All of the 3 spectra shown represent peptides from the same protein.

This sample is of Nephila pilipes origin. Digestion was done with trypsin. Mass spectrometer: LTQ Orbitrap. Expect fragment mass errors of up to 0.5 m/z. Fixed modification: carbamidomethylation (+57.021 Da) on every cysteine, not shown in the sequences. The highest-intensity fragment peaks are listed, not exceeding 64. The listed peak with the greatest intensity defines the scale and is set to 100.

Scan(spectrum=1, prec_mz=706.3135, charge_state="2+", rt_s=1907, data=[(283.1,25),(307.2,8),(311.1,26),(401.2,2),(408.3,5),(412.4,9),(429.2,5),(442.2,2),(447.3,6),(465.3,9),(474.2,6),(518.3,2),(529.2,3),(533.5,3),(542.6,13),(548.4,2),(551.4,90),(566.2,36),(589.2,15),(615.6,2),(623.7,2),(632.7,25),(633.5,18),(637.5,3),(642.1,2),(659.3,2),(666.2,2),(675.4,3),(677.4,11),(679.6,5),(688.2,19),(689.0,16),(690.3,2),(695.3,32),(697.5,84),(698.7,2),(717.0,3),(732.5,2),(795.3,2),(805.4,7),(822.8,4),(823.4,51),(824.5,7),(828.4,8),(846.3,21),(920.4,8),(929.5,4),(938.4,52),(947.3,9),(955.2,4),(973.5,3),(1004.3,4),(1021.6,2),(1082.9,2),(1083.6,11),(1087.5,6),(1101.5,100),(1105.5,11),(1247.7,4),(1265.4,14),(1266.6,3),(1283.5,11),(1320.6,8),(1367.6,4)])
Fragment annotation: 307.2 -> y2, 408.3 -> y3, 465.3 -> y4, 566.2 -> y5, 695.3 -> y6, 823.4 -> y7, 412.4 -> y7++, 938.4 -> y8, 1101.5 -> y9, 551.4 -> y9++, 632.7 -> y10++, 311.1 -> b2, 474.2 -> b3, 589.2 -> b4, 846.3 -> b6, 947.3 -> b7, 1004.3 -> b8, 1105.5 -> b9, 1265.4 -> b10, 447.3 -> y4-H2O, 805.4 -> y7-H2O, 920.4 -> y8-H2O, 623.7 -> y10-H2O++, 828.4 -> b6-H2O, 929.5 -> b7-H2O, 1087.5 -> b9-H2O, 283.1 -> a2, 697.5 -> parent-H2O++, 824.5 -> y7 13C, 1266.6 -> b10 13C
Matches:
#1 FYYDKETGTCK (very strong, 99%)

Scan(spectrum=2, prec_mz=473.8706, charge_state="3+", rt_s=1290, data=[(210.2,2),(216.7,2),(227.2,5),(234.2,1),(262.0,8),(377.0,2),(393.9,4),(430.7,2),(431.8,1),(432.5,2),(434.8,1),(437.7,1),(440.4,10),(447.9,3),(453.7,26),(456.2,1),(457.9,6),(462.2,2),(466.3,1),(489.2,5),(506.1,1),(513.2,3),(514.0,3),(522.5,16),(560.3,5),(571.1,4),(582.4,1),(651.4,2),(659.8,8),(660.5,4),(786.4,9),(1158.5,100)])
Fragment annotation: 489.2 -> y4, 560.3 -> y5, 786.4 -> y7, 393.9 -> y7++, 522.5 -> y9++, 1158.5 -> y10, 659.8 -> y11++, 440.4 -> y11+++, 262.0 -> b2, 377.0 -> b3, 506.1 -> b4, 513.2 -> y9-H2O++
Matches:
#1 TCDEKPEAGPCR (very strong, 99%)

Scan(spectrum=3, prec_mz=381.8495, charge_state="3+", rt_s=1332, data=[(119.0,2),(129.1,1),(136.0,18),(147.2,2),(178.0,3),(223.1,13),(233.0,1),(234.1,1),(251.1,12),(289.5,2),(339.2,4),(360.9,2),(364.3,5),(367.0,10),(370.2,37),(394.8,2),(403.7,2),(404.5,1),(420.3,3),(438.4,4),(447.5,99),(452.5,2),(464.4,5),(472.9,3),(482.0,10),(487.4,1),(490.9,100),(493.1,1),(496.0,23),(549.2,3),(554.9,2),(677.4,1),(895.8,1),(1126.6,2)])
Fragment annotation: 147.2 -> y1, 420.3 -> y3, 549.2 -> y4, 677.4 -> y5, 339.2 -> y5++, 447.5 -> y7++, 490.9 -> y8++, 251.1 -> b2, 438.4 -> y7-H2O++, 482.0 -> y8-H2O++, 223.1 -> a2, 136.0 -> immonium Y
Matches:
#1 YSSEKECLK (very strong, 99%)

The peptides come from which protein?
Kunitz-type serine protease inhibitor A (NCL1_58485, A0A8X6TP97).

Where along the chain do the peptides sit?
TCDEKPEAGPCR (25-36), FYYDKETGTCK (42-52), YSSEKECLK (66-74).

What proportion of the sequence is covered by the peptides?
The peptides include 32 of the 79 residues of the protein (41%).